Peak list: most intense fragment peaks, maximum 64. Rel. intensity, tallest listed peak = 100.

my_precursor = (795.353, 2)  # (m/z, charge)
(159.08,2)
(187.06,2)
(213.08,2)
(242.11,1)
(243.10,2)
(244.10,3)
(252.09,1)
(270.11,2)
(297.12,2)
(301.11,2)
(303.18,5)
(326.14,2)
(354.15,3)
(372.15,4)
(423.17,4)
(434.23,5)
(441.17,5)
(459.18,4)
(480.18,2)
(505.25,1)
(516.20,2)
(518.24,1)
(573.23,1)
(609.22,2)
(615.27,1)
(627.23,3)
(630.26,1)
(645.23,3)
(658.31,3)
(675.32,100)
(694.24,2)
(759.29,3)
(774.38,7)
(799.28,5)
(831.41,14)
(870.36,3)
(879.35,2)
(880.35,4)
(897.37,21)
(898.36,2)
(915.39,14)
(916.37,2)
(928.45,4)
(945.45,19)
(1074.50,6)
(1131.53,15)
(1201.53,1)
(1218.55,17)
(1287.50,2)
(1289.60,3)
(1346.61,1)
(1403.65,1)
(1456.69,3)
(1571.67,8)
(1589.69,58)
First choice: GEGGASGENGVPGAM[+15.9949]GAR (55%); GEGGASGENGVP[+15.9949]GAMGAR (45%)
Measured neutral mass: 1588.691 Da
Fragment ions (top candidate):
| m/z | ion |
|---|---|
| 303.18 | y3 +GAR |
| 675.32 | y7 |
| 774.38 | y8 +V |
| 831.41 | y9 +G |
| 945.45 | y10 +N |
| 1074.50 | y11 +E |
| 1131.53 | y12 +G |
| 1218.55 | y13 +S |
| 1289.60 | y14 +A |
| 1346.61 | y15 +G |
| 1403.65 | y16 +G |
| 244.10 | b3 +GEG |
| 301.11 | b4 +G |
| 372.15 | b5 +A |
| 459.18 | b6 +S |
| 516.20 | b7 +G |
| 759.29 | b9 +EN |
| 915.39 | b11 +GV |
| 658.31 | y7-NH3 |
| 928.45 | y10-NH3 |
| 1201.53 | y13-NH3 |
| 441.17 | b6-H2O |
| 627.23 | b8-H2O |
| 799.28 | b10-NH3 |
| 897.37 | b11-H2O |
| 898.36 | b11-NH3 |
| 159.08 | a2 |
| 1589.69 | precursor |

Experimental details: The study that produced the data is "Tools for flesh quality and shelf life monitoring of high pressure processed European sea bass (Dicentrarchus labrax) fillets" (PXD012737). Sample organism: Dicentrarchus labrax. Recorded for this sample: run type: pooled QC. Digestion enzyme: trypsin. Note that the instrument was TripleTOF 5600.